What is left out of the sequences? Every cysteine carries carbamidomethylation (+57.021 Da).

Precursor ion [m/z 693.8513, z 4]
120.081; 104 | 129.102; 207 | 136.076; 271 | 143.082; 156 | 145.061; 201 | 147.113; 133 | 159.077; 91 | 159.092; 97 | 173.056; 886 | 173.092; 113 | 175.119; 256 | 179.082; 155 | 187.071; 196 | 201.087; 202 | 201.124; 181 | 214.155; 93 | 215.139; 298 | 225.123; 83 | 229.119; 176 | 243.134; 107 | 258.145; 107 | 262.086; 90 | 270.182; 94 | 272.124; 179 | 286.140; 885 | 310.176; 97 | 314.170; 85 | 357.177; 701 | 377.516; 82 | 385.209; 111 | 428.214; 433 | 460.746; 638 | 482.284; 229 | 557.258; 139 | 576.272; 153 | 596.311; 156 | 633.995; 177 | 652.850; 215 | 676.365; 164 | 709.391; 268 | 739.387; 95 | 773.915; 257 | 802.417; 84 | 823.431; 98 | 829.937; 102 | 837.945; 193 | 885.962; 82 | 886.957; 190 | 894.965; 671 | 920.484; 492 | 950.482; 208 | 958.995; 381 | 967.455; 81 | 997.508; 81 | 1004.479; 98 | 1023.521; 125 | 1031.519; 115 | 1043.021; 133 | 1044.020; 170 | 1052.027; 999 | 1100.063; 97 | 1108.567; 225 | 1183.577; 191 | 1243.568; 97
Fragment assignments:
y1 +R: 175.119
y4 +HVA: 482.284
y5²⁺ +H: 310.176
y6 +G: 676.365
y7 +F: 823.431
y8 +P: 920.484
y8²⁺: 460.746
y10²⁺ +RD: 596.311
y11²⁺ +I: 652.850
y12²⁺ +L: 709.391
y13²⁺ +E: 773.915
y14²⁺ +Q: 837.945
y15²⁺ +N: 894.965
y16²⁺ +Q: 958.995
y17²⁺ +E: 1023.521
y18²⁺ +G: 1052.027
y19²⁺ +L: 1108.567
y19³⁺: 739.387
b1 +[Carbamyl]-E: 173.056
b2 +I: 286.140
b3 +A: 357.177
b4 +A: 428.214
b5 +E: 557.258
y15-H2O²⁺: 885.962
y16-NH3²⁺: 950.482
y18-H2O²⁺: 1043.021
y19-NH3²⁺: 1100.063
a1: 145.061
a2: 258.145
internal AA: 143.082
internal GE-CO: 159.077
internal AE-CO: 173.092
internal GE: 187.071
internal AE: 201.087
internal EL-CO: 215.139
internal EL-H2O: 225.123
internal EL: 243.134
internal AAE: 272.124
internal AEL: 314.170
internal IAAE: 385.209
immonium F: 120.081
Matches:
* [Carbamyl]-EIAAELGEQNQELIRDPFGHHVAR | 0.99
PTMs: carbamylation on the N-terminus; Calculated monoisotopic mass: 2771.3739 Da; Share of listed intensity explained: 78%; Source protein: Nucleolar protein 9 (NOP9, Q86U38); Measured neutral mass: 2771.376 Da; Residues the ladder does not order: R15-D16, H21-A23

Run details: This one is from Homo sapiens. For digestion, trypsin was used. The fragmentation method was HCD.